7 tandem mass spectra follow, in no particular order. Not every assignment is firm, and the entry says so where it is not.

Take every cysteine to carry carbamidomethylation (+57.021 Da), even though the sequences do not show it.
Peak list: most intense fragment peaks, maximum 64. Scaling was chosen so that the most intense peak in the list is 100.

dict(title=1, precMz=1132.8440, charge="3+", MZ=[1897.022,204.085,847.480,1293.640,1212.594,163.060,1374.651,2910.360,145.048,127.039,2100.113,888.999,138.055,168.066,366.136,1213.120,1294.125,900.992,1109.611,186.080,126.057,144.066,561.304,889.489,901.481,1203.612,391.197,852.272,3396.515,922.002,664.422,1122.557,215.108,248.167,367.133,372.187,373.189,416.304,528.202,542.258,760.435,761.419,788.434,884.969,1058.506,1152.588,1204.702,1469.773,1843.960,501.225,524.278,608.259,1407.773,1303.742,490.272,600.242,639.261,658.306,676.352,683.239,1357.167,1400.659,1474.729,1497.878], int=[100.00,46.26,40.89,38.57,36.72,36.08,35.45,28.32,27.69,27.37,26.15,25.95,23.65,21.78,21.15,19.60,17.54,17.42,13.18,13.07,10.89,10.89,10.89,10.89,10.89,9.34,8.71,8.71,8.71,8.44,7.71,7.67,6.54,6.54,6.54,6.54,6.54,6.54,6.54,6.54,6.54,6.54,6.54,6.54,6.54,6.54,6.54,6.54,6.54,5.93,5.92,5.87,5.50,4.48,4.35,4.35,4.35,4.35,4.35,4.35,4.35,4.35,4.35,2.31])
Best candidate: KFDVANIQN(HexNAc2Hex8)FTLKR [0.90]
Calculated mass: 3395.5125 Da | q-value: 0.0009 | Order not shown by the fragments: K1-D3, N6-I7, Q8-N9, F10-T11, L12-R14
Fragment matches:
mz,ion
1897.022,Y1
204.085,HexNAc
847.480,Y0++
1293.640,Y5++
1212.594,Y4++
2100.113,Y2
138.055,HexNAc fragment
168.066,HexNAc-2H2O
366.136,HexHexNAc
186.080,HexNAc-H2O
144.066,HexNAc fragment
561.304,b5
889.489,y7-NH3
391.197,b3
664.422,y5
373.189,b3-H2O
416.304,y3
528.202,Hex2HexNAc
760.435,y6-H2O
761.419,y6-NH3
788.434,b7
1204.702,y10
1303.742,y11
490.272,b4

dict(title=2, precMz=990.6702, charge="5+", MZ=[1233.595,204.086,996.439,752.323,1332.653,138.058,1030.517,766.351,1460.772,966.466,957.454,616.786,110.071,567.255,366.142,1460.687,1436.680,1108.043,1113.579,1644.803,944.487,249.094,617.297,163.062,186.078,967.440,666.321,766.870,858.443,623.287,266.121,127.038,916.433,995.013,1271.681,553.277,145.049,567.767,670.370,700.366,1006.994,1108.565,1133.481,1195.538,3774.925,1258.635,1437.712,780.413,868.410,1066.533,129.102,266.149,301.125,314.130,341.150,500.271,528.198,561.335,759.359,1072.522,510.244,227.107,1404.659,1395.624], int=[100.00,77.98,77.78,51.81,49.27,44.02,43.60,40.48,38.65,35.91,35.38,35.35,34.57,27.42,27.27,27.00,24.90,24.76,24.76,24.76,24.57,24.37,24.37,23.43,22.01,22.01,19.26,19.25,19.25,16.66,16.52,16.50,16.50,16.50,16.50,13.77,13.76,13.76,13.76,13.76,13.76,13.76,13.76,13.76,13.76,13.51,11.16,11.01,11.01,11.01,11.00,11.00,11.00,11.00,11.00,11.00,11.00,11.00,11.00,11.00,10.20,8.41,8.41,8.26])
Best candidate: HQVEEEPFHVVEALADTVLAVKVPEN(HexNAc2Hex6)ETTALR [0.90]
Calculated mass: 4948.3123 Da | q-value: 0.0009 | Order not shown by the fragments: H1-Q2, V3-E5, P7-F8, A15-T17, V18-L19, V21-V23, P24-E27, T28-R32
Fragment matches:
mz,ion
204.086,HexNAc
996.439,b8
752.323,b6
138.058,HexNAc fragment
1030.517,y9
766.351,b13++
966.466,b17++
957.454,b17-H2O++
616.786,b10++
110.071,Imm-H
567.255,b9++
366.142,HexHexNAc
1460.687,b12
1108.043,b20++
1644.803,b14
249.094,b2-NH3
186.078,HexNAc-H2O
666.321,b11++
623.287,b5
266.121,b2
916.433,y8-NH3
995.013,Y2++++
670.370,y12-NH3++
1006.994,b18-H2O++
1133.481,b9
1258.635,Y1+++
528.198,Hex2HexNAc
561.335,y5
1072.522,b19++

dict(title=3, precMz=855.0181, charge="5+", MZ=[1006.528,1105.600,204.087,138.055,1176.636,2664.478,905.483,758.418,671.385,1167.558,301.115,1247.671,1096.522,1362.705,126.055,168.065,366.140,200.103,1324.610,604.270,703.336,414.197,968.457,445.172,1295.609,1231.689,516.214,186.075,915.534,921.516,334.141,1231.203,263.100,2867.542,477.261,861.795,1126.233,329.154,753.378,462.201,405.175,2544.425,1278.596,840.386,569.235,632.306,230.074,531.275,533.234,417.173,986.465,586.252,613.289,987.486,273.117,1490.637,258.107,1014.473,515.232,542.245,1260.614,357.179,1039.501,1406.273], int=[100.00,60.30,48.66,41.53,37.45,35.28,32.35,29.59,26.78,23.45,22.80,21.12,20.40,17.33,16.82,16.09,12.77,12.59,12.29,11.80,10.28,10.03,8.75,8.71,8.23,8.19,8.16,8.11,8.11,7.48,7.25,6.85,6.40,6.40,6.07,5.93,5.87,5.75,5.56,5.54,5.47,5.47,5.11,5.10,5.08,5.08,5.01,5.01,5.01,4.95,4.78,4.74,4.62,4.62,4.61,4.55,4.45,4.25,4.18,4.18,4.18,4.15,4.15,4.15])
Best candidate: no peptide assigned

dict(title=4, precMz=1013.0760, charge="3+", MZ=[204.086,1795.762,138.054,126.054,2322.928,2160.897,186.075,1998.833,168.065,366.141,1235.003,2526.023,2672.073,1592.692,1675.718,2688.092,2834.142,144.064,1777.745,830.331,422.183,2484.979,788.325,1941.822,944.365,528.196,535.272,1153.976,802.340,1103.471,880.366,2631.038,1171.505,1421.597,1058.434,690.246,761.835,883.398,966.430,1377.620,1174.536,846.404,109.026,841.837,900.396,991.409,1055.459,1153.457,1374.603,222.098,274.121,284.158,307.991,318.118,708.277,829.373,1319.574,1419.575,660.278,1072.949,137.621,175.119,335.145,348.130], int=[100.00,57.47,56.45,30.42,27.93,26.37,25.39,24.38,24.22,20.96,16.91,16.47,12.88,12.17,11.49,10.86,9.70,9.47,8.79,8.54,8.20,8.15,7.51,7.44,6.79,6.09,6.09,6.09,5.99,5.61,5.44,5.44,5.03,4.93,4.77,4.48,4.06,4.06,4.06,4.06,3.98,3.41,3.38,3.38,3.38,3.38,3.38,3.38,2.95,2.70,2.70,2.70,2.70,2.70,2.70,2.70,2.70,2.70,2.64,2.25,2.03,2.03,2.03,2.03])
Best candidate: LCTCSAHNN(HexNAc4Hex3Fuc1)ISCR [0.90]
Calculated mass: 3036.1992 Da | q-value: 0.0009 | Order not shown by the fragments: L1-C2, T3-A6
Fragment matches:
mz,ion
204.086,HexNAc
1795.762,Y1
138.054,HexNAc fragment
2322.928,Y4
2160.897,Y3
186.075,HexNAc-H2O
1998.833,Y2
168.065,HexNAc-2H2O
366.141,HexHexNAc
1592.692,Y0
144.064,HexNAc fragment
830.331,b7
422.183,y3
2484.979,Y5
1941.822,Y1+Fuc
944.365,b8
528.196,Hex2HexNAc
535.272,y4
1171.505,b10
1058.434,b9
883.398,y7-NH3
900.396,y7
274.121,b2
318.118,y2-NH3
1319.574,y11
660.278,y11++
1072.949,Y2+Fuc++
175.119,y1
335.145,y2

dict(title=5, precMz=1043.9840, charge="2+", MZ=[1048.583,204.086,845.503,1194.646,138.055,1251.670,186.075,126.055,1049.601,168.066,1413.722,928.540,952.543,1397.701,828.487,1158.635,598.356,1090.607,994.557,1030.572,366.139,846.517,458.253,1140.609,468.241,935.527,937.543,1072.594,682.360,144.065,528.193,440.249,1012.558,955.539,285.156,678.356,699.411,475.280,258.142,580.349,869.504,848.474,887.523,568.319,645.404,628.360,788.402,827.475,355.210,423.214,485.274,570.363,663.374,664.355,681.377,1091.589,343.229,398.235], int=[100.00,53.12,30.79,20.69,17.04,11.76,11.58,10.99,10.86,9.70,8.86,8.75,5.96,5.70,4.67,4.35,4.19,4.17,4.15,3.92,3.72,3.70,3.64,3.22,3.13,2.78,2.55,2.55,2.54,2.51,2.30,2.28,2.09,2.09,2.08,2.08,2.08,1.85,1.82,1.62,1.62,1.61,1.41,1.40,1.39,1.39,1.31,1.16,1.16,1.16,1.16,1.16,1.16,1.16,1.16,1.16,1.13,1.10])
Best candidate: SLGLN(HexNAc3Hex3Fuc1)LTK [0.90]
Calculated mass: 2085.9563 Da | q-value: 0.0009 | Order not shown by the fragments: S1-L2
Fragment matches:
mz,ion
1048.583,Y1
204.086,HexNAc
845.503,Y0
1194.646,Y1+Fuc
138.055,HexNAc fragment
1251.670,Y2
186.075,HexNAc-H2O
168.066,HexNAc-2H2O
1413.722,Y3
1397.701,Y2+Fuc
598.356,b6
366.139,HexHexNAc
458.253,y4-NH3
468.241,b5-NH3
144.065,HexNAc fragment
528.193,Hex2HexNAc
285.156,int(GLN)
699.411,b7
475.280,y4
258.142,b3
580.349,b6-H2O
645.404,y6
628.360,y6-NH3
788.402,Y4++
485.274,b5
570.363,y5-H2O
343.229,y3-H2O

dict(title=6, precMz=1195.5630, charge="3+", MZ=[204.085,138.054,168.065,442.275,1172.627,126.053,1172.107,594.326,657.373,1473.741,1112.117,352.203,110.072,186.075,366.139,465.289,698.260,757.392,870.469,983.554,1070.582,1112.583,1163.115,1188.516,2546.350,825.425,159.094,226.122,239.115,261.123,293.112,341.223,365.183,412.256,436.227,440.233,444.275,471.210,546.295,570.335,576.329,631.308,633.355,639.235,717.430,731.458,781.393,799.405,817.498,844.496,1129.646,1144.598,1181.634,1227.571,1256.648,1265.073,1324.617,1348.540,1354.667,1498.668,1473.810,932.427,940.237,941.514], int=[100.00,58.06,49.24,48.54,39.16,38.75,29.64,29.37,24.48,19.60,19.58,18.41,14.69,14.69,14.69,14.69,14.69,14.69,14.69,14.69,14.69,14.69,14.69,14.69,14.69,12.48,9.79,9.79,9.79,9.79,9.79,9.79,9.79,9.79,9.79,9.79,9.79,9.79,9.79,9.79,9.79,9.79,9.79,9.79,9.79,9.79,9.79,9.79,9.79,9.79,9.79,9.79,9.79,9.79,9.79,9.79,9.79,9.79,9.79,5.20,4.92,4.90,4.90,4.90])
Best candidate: HTLLEYLLSEGNLSQPAVR carrying about 1445 Da of N-glycan of unsettled composition [0.90]
Fragment matches:
mz,ion
204.085,HexNAc
138.054,HexNAc fragment
168.065,HexNAc-2H2O
442.275,y4
1172.107,Y1++
594.326,b5
657.373,y6
352.203,b3
110.072,Imm-H
186.075,HexNAc-H2O
366.139,HexHexNAc
465.289,b4
757.392,b6
870.469,b7
983.554,b8
1070.582,b9
239.115,b2
293.112,int(EY)
570.335,y5
1181.634,b10-H2O
1256.648,b11
1354.667,Y3++
941.514,y9

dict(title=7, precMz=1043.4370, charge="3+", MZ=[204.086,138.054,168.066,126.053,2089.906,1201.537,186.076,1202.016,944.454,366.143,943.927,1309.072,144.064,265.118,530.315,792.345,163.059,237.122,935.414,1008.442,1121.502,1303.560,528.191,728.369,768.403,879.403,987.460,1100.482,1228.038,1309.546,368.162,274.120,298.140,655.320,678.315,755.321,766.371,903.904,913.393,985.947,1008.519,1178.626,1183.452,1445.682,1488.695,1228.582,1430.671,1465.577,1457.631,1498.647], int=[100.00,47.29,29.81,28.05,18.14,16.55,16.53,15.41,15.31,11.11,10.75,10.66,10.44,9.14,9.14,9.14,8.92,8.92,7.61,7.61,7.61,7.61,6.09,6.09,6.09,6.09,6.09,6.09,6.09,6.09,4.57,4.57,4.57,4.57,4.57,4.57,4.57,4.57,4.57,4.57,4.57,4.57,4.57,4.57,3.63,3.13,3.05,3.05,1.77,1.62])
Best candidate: TYLCNNLTDM(ox)DHFVK, glycosylated (about 1241 Da of glycan, composition uncertain) [0.90]
Fragment matches:
mz,ion
204.086,HexNAc
138.054,HexNAc fragment
168.066,HexNAc-2H2O
2089.906,Y1
186.076,HexNAc-H2O
366.143,HexHexNAc
943.927,Y0++
144.064,HexNAc fragment
265.118,b2
530.315,y4
237.122,a2
1008.442,y8
528.191,Hex2HexNAc
728.369,y6-CH4SO
879.403,b7
1228.038,Y3++
274.120,int(LC)
755.321,y12++

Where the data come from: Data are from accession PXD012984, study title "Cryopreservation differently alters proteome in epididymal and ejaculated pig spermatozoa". The material is from Sus scrofa domesticus. Sperm pellets extracted in urea/thiourea/CHAPS buffer, cleaned by 1D SDS-PAGE, in-gel trypsin digestion; nanoLC C18 180 min gradient on TripleTOF 5600, data-dependent acquisition for the spectral library and SWATH for quantification. Experimental condition: material: spermatozoa. Proteins were cut into peptides with trypsin. MS/MS acquired on TripleTOF 5600.